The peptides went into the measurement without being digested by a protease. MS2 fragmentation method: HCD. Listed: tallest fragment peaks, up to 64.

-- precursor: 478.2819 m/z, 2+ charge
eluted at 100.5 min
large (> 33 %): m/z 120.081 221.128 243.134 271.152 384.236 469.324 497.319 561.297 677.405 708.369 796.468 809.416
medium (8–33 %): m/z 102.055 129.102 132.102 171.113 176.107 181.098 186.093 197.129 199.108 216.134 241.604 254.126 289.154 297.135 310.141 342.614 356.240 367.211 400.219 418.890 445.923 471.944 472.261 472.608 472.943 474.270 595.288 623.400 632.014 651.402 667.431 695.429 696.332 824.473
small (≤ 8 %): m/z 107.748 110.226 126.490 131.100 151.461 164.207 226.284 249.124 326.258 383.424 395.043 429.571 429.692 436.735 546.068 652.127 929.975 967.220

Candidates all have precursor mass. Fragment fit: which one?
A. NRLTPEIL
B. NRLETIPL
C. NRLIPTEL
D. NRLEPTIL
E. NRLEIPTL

C, NRLIPTEL.

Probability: 95%
Peak annotations: 102.055 (immonium E); 132.102 (y1); 243.134 (y2-H2O); 254.126 (b2-NH3); 271.152 (b2); 356.240 (a3); 367.211 (b3-NH3); 384.236 (b3); 469.324 (a4); 497.319 (b4); 667.431 (a6); 677.405 (b6-H2O); 695.429 (b6); 796.468 (a7); 824.473 (b7)